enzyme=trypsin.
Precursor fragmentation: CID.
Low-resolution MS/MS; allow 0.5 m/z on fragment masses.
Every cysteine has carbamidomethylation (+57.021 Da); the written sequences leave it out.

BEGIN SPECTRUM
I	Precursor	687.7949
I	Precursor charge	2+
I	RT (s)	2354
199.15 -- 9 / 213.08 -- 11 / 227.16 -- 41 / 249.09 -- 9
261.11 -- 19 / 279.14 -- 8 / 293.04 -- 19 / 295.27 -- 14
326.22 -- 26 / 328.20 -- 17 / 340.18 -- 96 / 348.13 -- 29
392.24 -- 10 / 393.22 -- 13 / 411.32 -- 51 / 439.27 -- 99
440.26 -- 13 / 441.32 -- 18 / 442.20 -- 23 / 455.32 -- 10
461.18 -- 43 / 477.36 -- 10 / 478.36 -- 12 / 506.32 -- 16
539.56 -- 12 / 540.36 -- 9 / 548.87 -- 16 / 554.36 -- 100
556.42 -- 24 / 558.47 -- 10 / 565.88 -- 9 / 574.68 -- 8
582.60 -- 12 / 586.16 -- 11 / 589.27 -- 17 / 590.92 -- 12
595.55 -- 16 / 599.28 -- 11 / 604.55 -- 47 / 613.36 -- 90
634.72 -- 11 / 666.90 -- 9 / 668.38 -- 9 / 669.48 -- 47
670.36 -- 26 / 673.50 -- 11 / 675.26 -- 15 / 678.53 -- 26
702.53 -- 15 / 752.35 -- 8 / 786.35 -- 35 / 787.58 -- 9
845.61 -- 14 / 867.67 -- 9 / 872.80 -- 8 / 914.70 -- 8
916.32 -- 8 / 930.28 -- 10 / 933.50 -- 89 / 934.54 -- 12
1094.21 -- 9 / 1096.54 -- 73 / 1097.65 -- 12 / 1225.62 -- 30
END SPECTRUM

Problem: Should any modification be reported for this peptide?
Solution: None.

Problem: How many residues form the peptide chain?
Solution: 11 residues.

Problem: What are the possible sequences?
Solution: {"TREGNDLFYEM": "90%"}

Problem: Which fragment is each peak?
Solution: 279.14 is y2, 442.20 is y3, 589.27 is y4, 786.35 is b7, 933.50 is b8, 1096.54 is b9, 1225.62 is b10, 613.36 is b10^2+, 261.11 is y2-18, 934.54 is b8 isotope, 1097.65 is b9 isotope

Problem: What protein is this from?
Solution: ATP synthase subunit beta (atpD, P37809), residues 192 to 202.